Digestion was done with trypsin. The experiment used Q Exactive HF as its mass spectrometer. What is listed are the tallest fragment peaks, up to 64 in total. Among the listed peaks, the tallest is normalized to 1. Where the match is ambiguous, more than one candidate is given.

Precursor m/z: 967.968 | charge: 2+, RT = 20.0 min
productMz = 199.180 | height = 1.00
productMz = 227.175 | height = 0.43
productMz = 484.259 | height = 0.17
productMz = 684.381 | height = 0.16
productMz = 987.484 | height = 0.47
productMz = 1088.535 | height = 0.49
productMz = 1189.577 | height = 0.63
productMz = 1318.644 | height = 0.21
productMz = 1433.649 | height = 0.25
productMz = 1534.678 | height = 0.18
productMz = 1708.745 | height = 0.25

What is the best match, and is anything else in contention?
#1 LISSTDETTSTDTVTHAR [high, 99%]

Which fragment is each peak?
[(199.180, "a2"), (1189.577, "y11"), (1088.535, "y10"), (987.484, "y9"), (227.175, "b2"), (1433.649, "y13"), (1708.745, "y16"), (1318.644, "y12"), (1534.678, "y14"), (484.259, "y4"), (684.381, "y6")]